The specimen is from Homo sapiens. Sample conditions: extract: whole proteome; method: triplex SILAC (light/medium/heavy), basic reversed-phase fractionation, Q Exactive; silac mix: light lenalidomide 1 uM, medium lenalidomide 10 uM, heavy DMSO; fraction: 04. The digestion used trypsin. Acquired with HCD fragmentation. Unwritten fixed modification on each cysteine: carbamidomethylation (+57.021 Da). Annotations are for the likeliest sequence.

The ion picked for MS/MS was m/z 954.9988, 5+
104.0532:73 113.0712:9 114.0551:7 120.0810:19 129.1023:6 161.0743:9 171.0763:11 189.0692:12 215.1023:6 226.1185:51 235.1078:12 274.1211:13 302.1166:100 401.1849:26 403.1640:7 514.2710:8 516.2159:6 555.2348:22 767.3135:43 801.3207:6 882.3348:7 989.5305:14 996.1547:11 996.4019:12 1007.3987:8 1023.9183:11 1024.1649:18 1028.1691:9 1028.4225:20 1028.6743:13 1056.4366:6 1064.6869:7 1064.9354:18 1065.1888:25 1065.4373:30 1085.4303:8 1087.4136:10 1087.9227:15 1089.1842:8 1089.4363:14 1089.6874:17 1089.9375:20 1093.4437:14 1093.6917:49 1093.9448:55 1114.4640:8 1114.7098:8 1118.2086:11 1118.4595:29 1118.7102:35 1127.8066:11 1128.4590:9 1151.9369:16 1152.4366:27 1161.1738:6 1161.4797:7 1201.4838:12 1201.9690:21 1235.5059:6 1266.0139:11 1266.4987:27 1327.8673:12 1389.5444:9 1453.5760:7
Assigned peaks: 104.0532 (imm(M)), 114.0551 (b1), 120.0810 (imm(F)), 171.0763 (b2), 274.1211 (a3), 302.1166 (b3), 401.1849 (b4), 403.1640 (GMVD internal), 516.2159 (b5), 555.2348 (y4), 767.3135 (y6), 801.3207 (y18^3), 882.3348 (y7), 1007.3987 (y15^2), 1087.4136 (y16^2), 1087.9227 (y16^2 M+1), 1151.9369 (y17^2), 1152.4366 (y17^2 M+1), 1201.4838 (y18^2)
Sequence: (+42.01)-AGMVDFQDEEQVKSFLENMEVECNYHCYHEKDPDGCYR 90%
Elemental formula: C202H292N54O71S5 | Theoretical neutral mass: 4769.9502 Da | Intensity explained: 38% | Protein's organism: Homo sapiens | Observed mass: 4769.958 Da | Residues whose order the peaks leave open: F6-E20, N24-K31, P33-D34, G35-R38